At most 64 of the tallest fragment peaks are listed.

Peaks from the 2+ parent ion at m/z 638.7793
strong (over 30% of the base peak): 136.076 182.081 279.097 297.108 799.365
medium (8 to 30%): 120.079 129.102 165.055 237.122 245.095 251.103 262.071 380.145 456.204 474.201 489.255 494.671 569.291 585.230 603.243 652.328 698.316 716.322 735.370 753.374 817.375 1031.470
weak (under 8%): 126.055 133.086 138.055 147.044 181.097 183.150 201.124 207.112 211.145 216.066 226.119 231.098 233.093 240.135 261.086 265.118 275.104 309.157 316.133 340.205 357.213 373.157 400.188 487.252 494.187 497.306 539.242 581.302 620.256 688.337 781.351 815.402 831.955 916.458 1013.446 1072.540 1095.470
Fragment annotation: 182.081 y1 +Y, 297.108 y2 +D, 245.095 b2 +M[+15.9949]P, 316.133 b3 +A, 373.157 b4 +G, 474.201 b5 +T, 603.243 b6 +E, 716.322 b7 +L, 817.375 b8 +T, 1095.470 b10 +YD, 279.097 y2-H2O, 181.097 b2-CH4SO, 309.157 b4-CH4SO, 539.242 b6-CH4SO, 585.230 b6-H2O, 652.328 b7-CH4SO, 698.316 b7-H2O, 753.374 b8-CH4SO, 799.365 b8-H2O, 1031.470 b10-CH4SO, 688.337 a7, 226.119 internal PAG, 231.098 internal TE, 237.122 internal TY-CO, 265.118 internal TY, 380.145 internal TYD, 569.291 internal PAGTEL, 136.076 imm. Y
Best match: M[+15.9949]PAGTELTYDY
Confidence: secure
Chemical formula: C56H81N11O21S
Mass error: +8.7 ppm
Explained intensity: 65%
From protein: Histone-lysine N-methyltransferase ASH1L (ASH1L, Q9NR48)
Protein's organism: Homo sapiens
Measured neutral mass: 1275.544 Da

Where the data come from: Species sampled: Homo sapiens. Sample details: strain: C1R.B*35:01; material: B-lymphoblastoid cells; genotype: transfected with HLA-B*35:01; treatment: uninfected; extract: HLA class I peptides immunopurified with W6/32 antibody; fraction: pool 7. These are peptides measured without any protease digest. Spectrometer: Q Exactive.